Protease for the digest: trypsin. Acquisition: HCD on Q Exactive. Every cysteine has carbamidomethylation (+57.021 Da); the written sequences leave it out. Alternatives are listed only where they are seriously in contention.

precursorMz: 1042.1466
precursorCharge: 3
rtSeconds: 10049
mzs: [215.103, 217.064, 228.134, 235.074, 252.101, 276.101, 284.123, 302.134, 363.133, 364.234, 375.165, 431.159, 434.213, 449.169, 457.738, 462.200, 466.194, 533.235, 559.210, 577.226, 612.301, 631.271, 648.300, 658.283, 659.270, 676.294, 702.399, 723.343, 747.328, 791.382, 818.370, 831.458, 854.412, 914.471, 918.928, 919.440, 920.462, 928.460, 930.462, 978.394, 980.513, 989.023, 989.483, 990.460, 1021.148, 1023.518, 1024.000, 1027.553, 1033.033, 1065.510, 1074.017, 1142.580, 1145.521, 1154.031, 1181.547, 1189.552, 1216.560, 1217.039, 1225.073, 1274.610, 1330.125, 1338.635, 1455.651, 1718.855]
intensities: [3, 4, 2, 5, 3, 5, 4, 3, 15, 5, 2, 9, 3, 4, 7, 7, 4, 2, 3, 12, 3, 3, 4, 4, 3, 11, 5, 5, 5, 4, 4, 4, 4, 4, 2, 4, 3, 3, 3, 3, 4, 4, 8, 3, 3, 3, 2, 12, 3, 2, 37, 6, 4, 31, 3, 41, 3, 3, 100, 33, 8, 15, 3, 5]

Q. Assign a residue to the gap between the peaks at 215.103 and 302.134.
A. It works out to 87.031, which fits serine (S) (residue mass 87.032).

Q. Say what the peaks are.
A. 215.103 b(2), 217.064 int. SM[Oxidation]-H2O, 228.134 int. QV, 235.074 int. SM[Oxidation], 276.101 int. M[Oxidation]Q, 284.123 b(3)-H2O, 302.134 b(3), 363.133 int. SM[Oxidation]Q, 431.159 b(4)-H2O, 449.169 b(4), 457.738 y(7)++, 462.200 int. VSM[Oxidation]Q, 559.210 b(5)-H2O, 577.226 b(5), 612.301 b(6)-CH4SO, 648.300 a(6), 658.283 b(6)-H2O, 659.270 b(6)-NH3, 676.294 b(6), 702.399 y(5), 723.343 y(12)++, 747.328 b(7), 818.370 b(8), 854.412 y(14)++, 914.471 y(7), 918.928 y(15)++, 978.394 b(9), 1027.553 y(8), 1065.510 y(18)-NH3++, 1074.017 y(18)++, 1142.580 y(9), 1145.521 y(19)-NH3++, 1154.031 y(19)++, 1189.552 y(20)++, 1216.560 y(21)-NH3++, 1225.073 y(21)++, 1274.610 y(22)++, 1330.125 y(23)-NH3++, 1338.635 y(23)++, 1455.651 y(25)++

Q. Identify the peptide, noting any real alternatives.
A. DVSM[Oxidation]QVAACPNVEYVSTDDIPDEIRER
Conf.: near certain

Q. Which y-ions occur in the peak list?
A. y5, y7, y8, y9, y12, y14, y15, y18, y19, y20, y21, y22, y23 and y25.

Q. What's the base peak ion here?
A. m/z 1225.073 represents y(21)++, namely the last 21 residues (AACPNVEYVSTDDIPDEIRER), charge 2+.

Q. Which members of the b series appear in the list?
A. b2, b3, b4, b5, b6, b7, b8 and b9.